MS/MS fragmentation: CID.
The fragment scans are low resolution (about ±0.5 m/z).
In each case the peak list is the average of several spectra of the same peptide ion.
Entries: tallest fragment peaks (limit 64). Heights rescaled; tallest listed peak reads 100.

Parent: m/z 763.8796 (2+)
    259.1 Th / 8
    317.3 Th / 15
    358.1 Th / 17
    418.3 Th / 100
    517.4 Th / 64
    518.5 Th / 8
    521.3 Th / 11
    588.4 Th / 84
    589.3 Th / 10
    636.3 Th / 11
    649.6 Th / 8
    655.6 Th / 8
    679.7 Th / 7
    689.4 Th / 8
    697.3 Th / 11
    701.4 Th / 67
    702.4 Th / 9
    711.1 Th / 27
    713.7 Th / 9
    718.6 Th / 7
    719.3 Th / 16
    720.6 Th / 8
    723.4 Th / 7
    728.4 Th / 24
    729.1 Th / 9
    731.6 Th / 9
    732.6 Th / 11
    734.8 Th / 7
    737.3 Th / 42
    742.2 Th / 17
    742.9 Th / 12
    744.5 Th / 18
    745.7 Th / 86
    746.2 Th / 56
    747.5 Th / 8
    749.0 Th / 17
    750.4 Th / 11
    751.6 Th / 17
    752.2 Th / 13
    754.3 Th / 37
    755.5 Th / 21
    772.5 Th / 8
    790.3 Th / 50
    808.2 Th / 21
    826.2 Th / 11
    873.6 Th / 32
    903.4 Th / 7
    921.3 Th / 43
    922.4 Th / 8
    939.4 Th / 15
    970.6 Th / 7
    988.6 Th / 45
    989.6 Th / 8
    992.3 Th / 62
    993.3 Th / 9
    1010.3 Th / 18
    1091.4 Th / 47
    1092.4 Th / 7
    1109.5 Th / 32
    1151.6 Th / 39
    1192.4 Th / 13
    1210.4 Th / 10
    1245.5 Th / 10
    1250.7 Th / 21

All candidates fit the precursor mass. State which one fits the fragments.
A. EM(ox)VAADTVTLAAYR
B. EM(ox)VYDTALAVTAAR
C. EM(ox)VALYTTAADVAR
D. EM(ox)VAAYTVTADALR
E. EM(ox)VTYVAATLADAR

B fits best. In terms of matched b and y ions, the counts are 4 for A, 16 for B, 3 for C, 4 for D and 2 for E.

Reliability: confident
Marked peaks:
  259.1 b2-H2O+
  317.3 y3+
  358.1 b3-H2O+
  418.3 y4+
  517.4 y5+
  518.5 y5+ iso1
  521.3 b4-H2O+
  588.4 y6+
  589.3 y6+ iso1
  636.3 b5-H2O+
  701.4 y7+
  702.4 y7+ iso1
  737.3 b6-H2O+
  772.5 y8+
  873.6 y9+
  939.4 b8+
  970.6 y10-H2O+
  988.6 y10+
  989.6 y10+ iso1
  1109.5 b10+
  1151.6 y11+
  1250.7 y12+